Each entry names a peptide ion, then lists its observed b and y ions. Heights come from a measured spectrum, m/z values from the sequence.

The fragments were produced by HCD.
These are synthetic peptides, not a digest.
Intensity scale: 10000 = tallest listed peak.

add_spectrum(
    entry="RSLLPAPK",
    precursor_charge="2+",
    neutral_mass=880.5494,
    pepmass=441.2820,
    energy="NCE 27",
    peaks=[(147.113, 500, "y1"), (244.166, 6499, "y2"), (284.184, 500, "b5++"), (315.203, 300, "y3"), (319.703, 100, "b6++"), (357.224, 100, "b3"), (412.255, 900, "y4"), (470.309, 2000, "b4"), (567.361, 200, "b5"), (638.398, 10000, "b6"), (725.456, 100, "y7")]
)

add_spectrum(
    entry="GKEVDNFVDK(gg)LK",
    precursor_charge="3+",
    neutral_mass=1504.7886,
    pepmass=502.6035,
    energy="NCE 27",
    peaks=[(147.113, 400, "y1"), (186.124, 500, "b2"), (260.197, 700, "y2"), (309.184, 200, "y4++"), (315.166, 200, "b3"), (322.156, 200, "b6++"), (358.719, 600, "y5++"), (395.690, 600, "b7++"), (414.235, 500, "b4"), (432.253, 200, "y6++"), (502.335, 1400, "y3"), (529.262, 600, "b5"), (617.362, 10000, "y4"), (643.305, 2100, "b6"), (716.430, 3899, "y5"), (790.373, 2800, "b7"), (863.499, 300, "y6")]
)

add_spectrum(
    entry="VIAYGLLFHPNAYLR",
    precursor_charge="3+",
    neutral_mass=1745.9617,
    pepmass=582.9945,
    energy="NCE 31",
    peaks=[(175.119, 400, "y1"), (213.160, 3401, "b2"), (284.197, 1300, "b3"), (367.203, 200, "y6++"), (435.733, 1000, "y7++"), (447.260, 300, "b4"), (451.266, 200, "y3"), (509.267, 600, "y8++"), (565.809, 1000, "y9++"), (622.351, 800, "y10++"), (636.346, 200, "y5"), (650.862, 3301, "y11++"), (732.393, 3301, "y12++"), (733.399, 6602, "y6"), (767.912, 10000, "y13++"), (824.454, 800, "y14++"), (870.458, 3000, "y7"), (1017.526, 2400, "y8"), (1130.611, 900, "y9"), (1300.716, 300, "y11")]
)

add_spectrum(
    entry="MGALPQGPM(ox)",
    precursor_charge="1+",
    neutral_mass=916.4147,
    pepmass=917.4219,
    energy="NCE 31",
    peaks=[(166.053, 300, "y1"), (189.069, 100, "b2"), (260.106, 1200, "b3"), (263.106, 2800, "y2"), (320.127, 3799, "y3"), (373.190, 500, "b4"), (448.186, 400, "y4"), (470.243, 200, "b5"), (545.239, 10000, "y5"), (598.302, 400, "b6"), (655.323, 400, "b7"), (658.323, 500, "y6")]
)

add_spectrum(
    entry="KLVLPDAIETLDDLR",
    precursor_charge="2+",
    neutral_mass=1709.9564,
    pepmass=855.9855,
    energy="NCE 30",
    peaks=[(175.119, 500, "y1"), (242.186, 900, "b2"), (288.203, 4700, "y2"), (341.255, 2100, "b3"), (403.230, 1000, "y3"), (454.339, 6401, "b4"), (518.257, 200, "y4"), (551.392, 200, "b5"), (629.320, 1400, "y11++"), (631.341, 200, "y5"), (666.419, 400, "b6"), (685.862, 700, "y12++"), (732.389, 700, "y6"), (737.456, 300, "b7"), (850.540, 300, "b8"), (861.431, 900, "y7"), (974.515, 700, "y8"), (979.582, 200, "b9"), (1045.552, 1400, "y9"), (1160.579, 600, "y10"), (1257.632, 10000, "y11"), (1308.741, 200, "b12"), (1370.716, 1400, "y12"), (1423.768, 300, "b13"), (1469.785, 400, "y13")]
)

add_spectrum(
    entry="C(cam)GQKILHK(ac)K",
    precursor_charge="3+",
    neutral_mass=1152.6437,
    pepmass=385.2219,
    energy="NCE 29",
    peaks=[(147.113, 1300, "y1"), (218.059, 1400, "b2"), (227.642, 3301, "y3++"), (284.184, 1100, "y4++"), (294.152, 200, "b5++"), (317.218, 7700, "y2"), (340.726, 1000, "y5++"), (346.118, 2600, "b3"), (404.774, 1600, "y6++"), (419.224, 200, "b7++"), (454.277, 10000, "y3"), (468.803, 200, "y7++"), (474.213, 2000, "b4"), (497.314, 3501, "y8++"), (504.276, 400, "b8++"), (567.361, 5698, "y4"), (587.297, 2200, "b5"), (680.445, 2300, "y5"), (700.381, 400, "b6"), (808.540, 800, "y6"), (837.440, 100, "b7")]
)

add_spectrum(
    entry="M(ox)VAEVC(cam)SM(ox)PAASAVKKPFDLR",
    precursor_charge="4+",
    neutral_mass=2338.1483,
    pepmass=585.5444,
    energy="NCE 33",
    peaks=[(175.119, 600, "y1"), (247.111, 1400, "b2"), (288.203, 7900, "y2"), (318.148, 1000, "b3"), (324.179, 500, "y5++"), (388.227, 400, "y6++"), (403.230, 200, "y3"), (447.191, 2800, "b4"), (452.274, 200, "y7++"), (467.273, 800, "y13+++"), (501.808, 100, "y8++"), (546.259, 1700, "b5"), (550.298, 200, "y4"), (580.843, 700, "y10++"), (616.362, 1801, "y11++"), (647.351, 3899, "y5"), (651.880, 1400, "y12++"), (700.406, 10000, "y13++"), (706.290, 400, "b6"), (773.924, 400, "y14++"), (775.446, 1500, "y6"), (793.322, 500, "b7"), (817.440, 500, "y15++"), (897.456, 300, "y16++"), (903.541, 1600, "y7"), (940.357, 200, "b8"), (946.990, 100, "y17++"), (1002.609, 700, "y8"), (1073.647, 400, "y9"), (1160.679, 300, "y10"), (1231.716, 200, "y11"), (1399.806, 100, "y13")]
)

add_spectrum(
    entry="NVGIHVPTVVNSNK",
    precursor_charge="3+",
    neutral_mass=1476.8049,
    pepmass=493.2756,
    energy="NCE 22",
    peaks=[(214.119, 1600, "b2"), (281.153, 400, "y5++"), (310.679, 200, "b6++"), (330.687, 200, "y6++"), (348.188, 200, "y3"), (409.730, 100, "b8++"), (429.738, 1801, "y8++"), (462.231, 900, "y4"), (521.283, 300, "b5"), (547.801, 600, "y10++"), (561.299, 1300, "y5"), (604.343, 200, "y11++"), (620.352, 500, "b6"), (632.854, 10000, "y12++"), (660.367, 400, "y6"), (682.388, 600, "y13++"), (761.415, 200, "y7"), (818.452, 200, "b8"), (858.468, 2000, "y8"), (917.520, 200, "b9"), (957.536, 300, "y9")]
)

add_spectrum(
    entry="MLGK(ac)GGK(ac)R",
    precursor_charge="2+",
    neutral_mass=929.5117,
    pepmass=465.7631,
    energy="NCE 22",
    peaks=[(175.119, 300, "y1"), (245.132, 3799, "b2"), (302.153, 500, "b3"), (315.190, 300, "y5++"), (343.701, 2200, "y6++"), (345.224, 100, "y2"), (400.243, 2200, "y7++"), (402.246, 500, "y3"), (459.267, 5000, "y4"), (472.259, 1700, "b4"), (529.280, 200, "b5"), (629.373, 800, "y5"), (686.394, 10000, "y6"), (756.407, 200, "b7"), (799.478, 1100, "y7")]
)